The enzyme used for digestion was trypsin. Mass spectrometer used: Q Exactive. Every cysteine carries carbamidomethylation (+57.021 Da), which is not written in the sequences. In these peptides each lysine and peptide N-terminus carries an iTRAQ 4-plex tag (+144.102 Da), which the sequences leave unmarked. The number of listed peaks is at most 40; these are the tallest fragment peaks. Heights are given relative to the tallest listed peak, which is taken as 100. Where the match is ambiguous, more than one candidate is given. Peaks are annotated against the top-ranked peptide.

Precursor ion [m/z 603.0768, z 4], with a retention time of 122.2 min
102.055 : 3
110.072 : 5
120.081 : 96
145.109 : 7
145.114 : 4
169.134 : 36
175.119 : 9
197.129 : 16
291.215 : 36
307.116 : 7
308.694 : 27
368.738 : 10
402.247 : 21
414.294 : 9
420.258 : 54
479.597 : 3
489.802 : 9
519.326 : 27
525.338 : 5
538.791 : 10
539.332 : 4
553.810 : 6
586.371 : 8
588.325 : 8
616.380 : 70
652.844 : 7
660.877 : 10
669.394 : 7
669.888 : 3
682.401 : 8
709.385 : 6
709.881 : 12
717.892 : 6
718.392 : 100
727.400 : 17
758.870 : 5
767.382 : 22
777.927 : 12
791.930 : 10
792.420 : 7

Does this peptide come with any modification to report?
Yes, report phosphorylation on S5.

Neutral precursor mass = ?
It is 2408.278 Da, since (m/z − 1.00728) × 4 gives that value.

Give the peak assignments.
102.055 immonium E; 120.081 immonium F; 145.109 tag ion; 169.134 int(PV-CO); 197.129 int(PV); 291.215 y1; 308.694 y4 2+; 368.738 b5-H3PO4 2+; 402.247 y2-H2O; 414.294 b2; 420.258 y2; 489.802 b7-H3PO4 2+; 519.326 y3; 538.791 b7 2+; 539.332 b8-H3PO4 2+; 588.325 b8 2+; 616.380 y4; 652.844 b9 2+; 660.877 b10-H3PO4 2+; 718.392 b11-H3PO4 2+; 758.870 b11-NH3 2+; 767.382 b11 2+; 791.930 b12-H3PO4 2+

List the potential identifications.
LRPRS[+79.9663]IEVENDFLPVEK (near certain, 99%)